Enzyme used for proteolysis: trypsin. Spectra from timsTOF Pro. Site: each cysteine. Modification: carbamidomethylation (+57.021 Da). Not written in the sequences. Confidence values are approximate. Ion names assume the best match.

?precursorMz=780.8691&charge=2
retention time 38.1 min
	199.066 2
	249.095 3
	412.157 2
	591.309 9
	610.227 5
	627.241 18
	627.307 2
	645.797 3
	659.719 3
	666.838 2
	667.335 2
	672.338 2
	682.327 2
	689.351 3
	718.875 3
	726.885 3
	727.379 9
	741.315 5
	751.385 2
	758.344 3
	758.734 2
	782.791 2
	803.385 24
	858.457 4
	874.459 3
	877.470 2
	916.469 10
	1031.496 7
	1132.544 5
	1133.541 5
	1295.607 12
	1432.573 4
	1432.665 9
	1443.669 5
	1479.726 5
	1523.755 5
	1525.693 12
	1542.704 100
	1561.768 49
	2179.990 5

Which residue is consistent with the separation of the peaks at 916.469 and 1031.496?
Gap 115.027: aspartate (D), residue mass 115.027.

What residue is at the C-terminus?
Arginine, symbol R.

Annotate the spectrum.
591.309 y5, 803.385 y7, 916.469 y8, 1031.496 y9, 1132.544 y10, 1295.607 y11, 1432.665 y12, 758.344 b6, 249.095 b2-NH3, 412.157 b3-NH3, 741.315 b6-NH3, 1133.541 y10 13C

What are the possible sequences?
1. QHYTDLPDSLSER, probability 99%

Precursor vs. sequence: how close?
m/z calculated: 780.8681. Resulting error: +1.3 ppm.

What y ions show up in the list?
y5, y7, y8, y9, y10, y11 and y12.

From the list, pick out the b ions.
b6.

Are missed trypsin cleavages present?
Zero missed sites.